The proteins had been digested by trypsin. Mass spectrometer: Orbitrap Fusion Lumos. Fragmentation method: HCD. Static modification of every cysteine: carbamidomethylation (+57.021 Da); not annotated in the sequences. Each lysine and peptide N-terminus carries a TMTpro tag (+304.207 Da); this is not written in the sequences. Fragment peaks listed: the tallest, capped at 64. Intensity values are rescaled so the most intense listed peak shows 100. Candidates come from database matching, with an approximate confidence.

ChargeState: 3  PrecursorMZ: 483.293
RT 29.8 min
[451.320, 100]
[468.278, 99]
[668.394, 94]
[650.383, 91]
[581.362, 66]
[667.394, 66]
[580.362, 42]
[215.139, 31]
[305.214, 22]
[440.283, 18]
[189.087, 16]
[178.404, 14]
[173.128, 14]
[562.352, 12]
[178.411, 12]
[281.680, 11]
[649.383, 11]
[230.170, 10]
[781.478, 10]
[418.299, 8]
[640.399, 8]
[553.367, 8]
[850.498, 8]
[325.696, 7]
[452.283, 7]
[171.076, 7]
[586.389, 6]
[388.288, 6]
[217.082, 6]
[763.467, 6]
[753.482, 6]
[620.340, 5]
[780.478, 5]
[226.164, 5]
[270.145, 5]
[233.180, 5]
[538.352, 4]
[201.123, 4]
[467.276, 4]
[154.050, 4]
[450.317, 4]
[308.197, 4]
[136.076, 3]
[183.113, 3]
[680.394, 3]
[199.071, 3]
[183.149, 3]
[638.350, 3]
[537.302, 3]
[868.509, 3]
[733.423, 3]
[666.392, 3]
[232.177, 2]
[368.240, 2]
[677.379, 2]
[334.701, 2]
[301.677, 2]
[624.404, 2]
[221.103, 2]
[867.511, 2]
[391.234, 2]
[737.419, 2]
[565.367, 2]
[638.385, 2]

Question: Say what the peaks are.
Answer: [(451.320, "y1 +K"), (226.164, "y1(2+)"), (580.362, "y2 +E"), (667.394, "y3 +S"), (780.478, "y4 +L"), (867.511, "y5 +S"), (468.278, "b1 +Y"), (581.362, "b2 +I"), (668.394, "b3 +S"), (781.478, "b4 +L"), (868.509, "b5 +S"), (562.352, "y2-H2O"), (281.680, "y2-H2O(2+)"), (649.383, "y3-H2O"), (650.383, "b3-H2O"), (763.467, "b4-H2O"), (850.498, "b5-H2O"), (440.283, "a1"), (553.367, "a2"), (640.399, "a3"), (753.482, "a4"), (173.128, "IS-CO internal"), (183.113, "IS-H2O internal"), (189.087, "SE-CO internal"), (199.071, "SE-H2O internal"), (201.123, "IS internal"), (217.082, "SE internal"), (136.076, "imm. Y"), (305.214, "cleaved tag")]

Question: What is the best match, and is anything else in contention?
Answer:
#1 YISLSEK	95%
#2 YLSLSEK	5%

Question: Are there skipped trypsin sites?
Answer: No missed cleavages.

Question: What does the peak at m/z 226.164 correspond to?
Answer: The signal at m/z 226.164 is annotated y1(2+): the last residue (K), charge 2+.

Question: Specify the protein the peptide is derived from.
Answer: Phosphatidylinositol 4-kinase alpha (PI4KA, P42356), residues 1532 to 1538 (other genes whose proteins hold it: 1).

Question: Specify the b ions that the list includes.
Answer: b1, b2, b3, b4 and b5.